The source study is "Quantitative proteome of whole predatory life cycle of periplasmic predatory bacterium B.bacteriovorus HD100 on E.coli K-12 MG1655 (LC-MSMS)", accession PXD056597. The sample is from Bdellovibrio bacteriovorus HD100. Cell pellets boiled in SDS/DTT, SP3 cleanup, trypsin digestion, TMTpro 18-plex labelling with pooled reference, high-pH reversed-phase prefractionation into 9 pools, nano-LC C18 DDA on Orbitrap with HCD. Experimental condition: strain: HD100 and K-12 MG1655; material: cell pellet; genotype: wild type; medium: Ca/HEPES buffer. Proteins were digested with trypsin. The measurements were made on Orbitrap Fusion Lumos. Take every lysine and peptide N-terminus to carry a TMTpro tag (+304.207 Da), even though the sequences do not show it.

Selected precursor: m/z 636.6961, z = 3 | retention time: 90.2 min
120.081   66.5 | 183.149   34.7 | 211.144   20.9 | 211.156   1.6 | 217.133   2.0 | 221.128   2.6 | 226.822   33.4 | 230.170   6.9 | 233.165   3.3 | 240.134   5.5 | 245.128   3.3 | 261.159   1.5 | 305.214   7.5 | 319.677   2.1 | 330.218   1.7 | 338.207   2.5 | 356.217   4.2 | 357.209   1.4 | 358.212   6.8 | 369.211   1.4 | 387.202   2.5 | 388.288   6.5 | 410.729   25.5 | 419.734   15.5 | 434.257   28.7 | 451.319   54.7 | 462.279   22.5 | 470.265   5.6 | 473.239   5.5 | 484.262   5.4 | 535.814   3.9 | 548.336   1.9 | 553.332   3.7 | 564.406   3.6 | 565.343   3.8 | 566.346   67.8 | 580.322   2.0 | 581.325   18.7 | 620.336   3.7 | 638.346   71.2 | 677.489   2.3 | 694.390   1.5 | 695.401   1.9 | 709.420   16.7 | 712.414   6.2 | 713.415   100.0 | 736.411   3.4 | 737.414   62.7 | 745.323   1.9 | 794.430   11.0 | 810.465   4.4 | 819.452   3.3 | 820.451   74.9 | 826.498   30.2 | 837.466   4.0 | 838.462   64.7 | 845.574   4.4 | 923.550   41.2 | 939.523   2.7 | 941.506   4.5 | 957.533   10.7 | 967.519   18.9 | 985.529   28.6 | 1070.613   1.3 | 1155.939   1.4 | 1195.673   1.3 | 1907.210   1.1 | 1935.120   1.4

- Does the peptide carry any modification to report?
  Nope.

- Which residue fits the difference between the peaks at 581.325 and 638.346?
  The observed gap, 57.021, agrees with the residue mass of glycine (G), 57.021.

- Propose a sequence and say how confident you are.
  EFGVTFPLFDK
Match confidence: very high, 99%

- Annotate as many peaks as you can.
  y3 713.415
b5-H2O 820.451
b3 638.346
y2 566.346
imm. F 120.081
b5 838.462
b4 737.414
y1 451.319
y5 923.550
int PL-CO 183.149
y4 826.498
b1 434.257
b6 985.529
y5²⁺ 462.279
int PL 211.144
b6-H2O 967.519
b2 581.325
a4 709.420
a6 957.533
intact tag 305.214
int FPL 358.212
int PLFD 473.239
a5 810.465
y6²⁺ 535.814
a2 553.332
b3-H2O 620.336
int FP 245.128
int LF-CO 233.165
int FP-CO 217.133
y2-H2O 548.336
y3-H2O 695.401
int LF 261.159
y3²⁺ 357.209
b8 1195.673
y6 1070.613

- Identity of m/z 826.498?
  Ion: y4. m/z: 826.498. Corresponds to the last 4 residues (LFDK), charge 1+.

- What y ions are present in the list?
  y1, y2, y3, y4, y5 and y6.

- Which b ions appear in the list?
  b1, b2, b3, b4, b5, b6 and b8.

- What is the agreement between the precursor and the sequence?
  Theoretical m/z = 636.6969, thus error = -1.3 ppm.